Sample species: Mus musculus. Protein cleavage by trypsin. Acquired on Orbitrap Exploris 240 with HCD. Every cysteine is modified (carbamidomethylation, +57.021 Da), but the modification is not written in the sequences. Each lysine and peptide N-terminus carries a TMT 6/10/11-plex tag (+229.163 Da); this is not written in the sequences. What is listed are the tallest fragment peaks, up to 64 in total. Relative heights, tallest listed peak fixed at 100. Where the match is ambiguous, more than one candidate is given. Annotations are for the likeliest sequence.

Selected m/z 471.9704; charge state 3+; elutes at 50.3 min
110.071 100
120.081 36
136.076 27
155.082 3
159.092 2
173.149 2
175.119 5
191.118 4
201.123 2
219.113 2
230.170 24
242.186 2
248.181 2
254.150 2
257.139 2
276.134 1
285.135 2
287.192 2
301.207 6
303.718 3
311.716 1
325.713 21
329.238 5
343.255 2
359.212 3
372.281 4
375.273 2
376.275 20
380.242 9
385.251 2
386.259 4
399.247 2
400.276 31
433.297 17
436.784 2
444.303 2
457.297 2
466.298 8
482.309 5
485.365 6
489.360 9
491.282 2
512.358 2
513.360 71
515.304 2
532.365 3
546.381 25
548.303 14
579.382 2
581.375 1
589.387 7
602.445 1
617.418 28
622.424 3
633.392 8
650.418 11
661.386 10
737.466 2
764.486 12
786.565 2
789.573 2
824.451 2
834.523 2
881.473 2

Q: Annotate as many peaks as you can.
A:
- y1+, 376.275
- y2+, 489.360
- y3+, 546.381
- y4+, 617.418
- y5+, 764.486
- b1+, 301.207
- b2+, 400.276
- b3+, 513.360
- b4+, 650.418
- b4++, 325.713
- b5++, 399.247
- a2+, 372.281
- a3+, 485.365
- a4+, 622.424
- p-NH3+++, 466.298
- internal-FA-CO, 191.118
- internal-FA, 219.113
- internal-HF-CO, 257.139
- internal-FAG, 276.134
- internal-HF, 285.135
- imm(H), 110.071
- imm(F), 120.081
- cleaved tag, 230.170

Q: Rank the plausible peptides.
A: AVIHFAGLK, 99%

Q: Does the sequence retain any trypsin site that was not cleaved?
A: No missed cleavages.